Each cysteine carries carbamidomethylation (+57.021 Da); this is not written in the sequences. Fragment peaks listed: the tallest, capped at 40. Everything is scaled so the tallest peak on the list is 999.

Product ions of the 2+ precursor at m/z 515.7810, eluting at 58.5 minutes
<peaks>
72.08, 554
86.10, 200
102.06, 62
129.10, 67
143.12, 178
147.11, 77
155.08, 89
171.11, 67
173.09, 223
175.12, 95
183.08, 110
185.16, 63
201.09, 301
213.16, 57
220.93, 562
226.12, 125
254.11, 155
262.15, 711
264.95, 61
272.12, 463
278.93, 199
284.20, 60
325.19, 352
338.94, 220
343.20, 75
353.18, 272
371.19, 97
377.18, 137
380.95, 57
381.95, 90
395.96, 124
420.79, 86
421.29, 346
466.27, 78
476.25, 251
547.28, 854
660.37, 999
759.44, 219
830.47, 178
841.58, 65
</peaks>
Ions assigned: 660.37 is y6+, 547.28 is y5+, 262.15 is y2+, 72.08 is Imm-V, 272.12 is b3+, 201.09 is b2+, 353.18 is b4-H2O+, 476.25 is y4+, 173.09 is a2+, 759.44 is y7+, 86.10 is Imm-L/I, 830.47 is y8+, 143.12 is internal AV-CO, 254.11 is b3-H2O+, 377.18 is y3+, 183.08 is b2-H2O+, 371.19 is b4+, 175.12 is y1+, 466.27 is b5-H2O+, 343.20 is a4+, 171.11 is internal AV, 185.16 is internal VL-CO, 102.06 is a1+, 284.20 is internal AVL, 213.16 is internal VL
Possible peptides: {"EAAVLAVDSR": "99%"}
Elemental formula: C43H75N13O16
Error: +1.9 ppm
Share of listed intensity explained: 72%
From protein: Probable non-ribosomal peptide synthetase (PA2402, Q9I179)
Residues: 3461-3470
Organism: Pseudomonas aeruginosa
Measured neutral mass: 1029.547 Da

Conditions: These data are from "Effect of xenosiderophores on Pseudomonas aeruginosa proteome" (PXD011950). Material from Pseudomonas aeruginosa PAO1 was analysed. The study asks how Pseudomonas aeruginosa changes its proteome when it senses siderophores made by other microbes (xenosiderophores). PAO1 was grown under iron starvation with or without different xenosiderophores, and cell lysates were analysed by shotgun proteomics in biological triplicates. Protein cleavage by trypsin. The peptides were measured on Q Exactive.